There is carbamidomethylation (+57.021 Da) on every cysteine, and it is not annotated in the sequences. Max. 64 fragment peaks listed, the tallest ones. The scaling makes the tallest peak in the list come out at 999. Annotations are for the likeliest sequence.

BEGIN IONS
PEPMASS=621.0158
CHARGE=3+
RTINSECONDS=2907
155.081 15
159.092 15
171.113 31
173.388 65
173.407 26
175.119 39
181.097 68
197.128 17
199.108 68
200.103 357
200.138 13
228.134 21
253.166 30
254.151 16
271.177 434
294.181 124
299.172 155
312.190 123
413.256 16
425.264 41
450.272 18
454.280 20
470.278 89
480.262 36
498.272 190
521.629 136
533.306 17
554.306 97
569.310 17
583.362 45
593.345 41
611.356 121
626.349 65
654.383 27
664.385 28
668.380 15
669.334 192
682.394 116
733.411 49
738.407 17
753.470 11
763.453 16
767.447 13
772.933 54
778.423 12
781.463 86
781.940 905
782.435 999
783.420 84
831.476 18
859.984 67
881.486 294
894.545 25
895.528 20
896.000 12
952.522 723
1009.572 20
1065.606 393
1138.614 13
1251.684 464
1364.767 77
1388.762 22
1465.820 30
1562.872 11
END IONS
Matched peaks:
  175.119 y1+
  425.264 y3+
  554.306 y4+
  669.334 y5+
  881.486 y7+
  952.522 y8+
  1065.606 y9+
  533.306 y9++
  1251.684 y10+
  626.349 y10++
  1364.767 y11+
  1465.820 y12+
  733.411 y12++
  1562.872 y13+
  781.940 y13++
  831.476 y14++
  859.984 y15++
  200.103 b3+
  299.172 b4+
  772.933 y13-H2O++
  778.423 b8-H2O+
  271.177 a4+
  171.113 int. AV
  181.097 int. PT-H2O
  197.128 int. VP
  199.108 int. PT
  228.134 int. AGV
  254.151 int. GVP
  294.181 int. PTI-H2O
  312.190 int. PTI
  413.256 int. IWI
  470.278 int. WIAV
  498.272 int. PTIW
  611.356 int. PTIWI
  682.394 int. PTIWIA
  159.092 imm. W
  782.435 y13++ isotope
Ranking:
- AAGVPTIWIAVLDELHR [0.99]
Modifications: none; Elemental formula: C86H137N23O23; Backbone bonds with an ion: 13 of 16; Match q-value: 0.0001; Protein: Long-chain-fatty-acid--CoA ligase (FEAC_00250, A0A0D8FY06); Organism: Ferrimicrobium acidiphilum; Neutral mass: 1860.026 Da; Residues the ladder does not order: V11-L12, L15-H16

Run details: Organism of origin: Ferrimicrobium acidiphilum DSM 19497. Experimental condition: run type: fraction series; strain: DSM 19497; material: cells; fraction: basic reverse phase fraction 05. Protease for the digest: trypsin. Instrument: Orbitrap Fusion, HCD.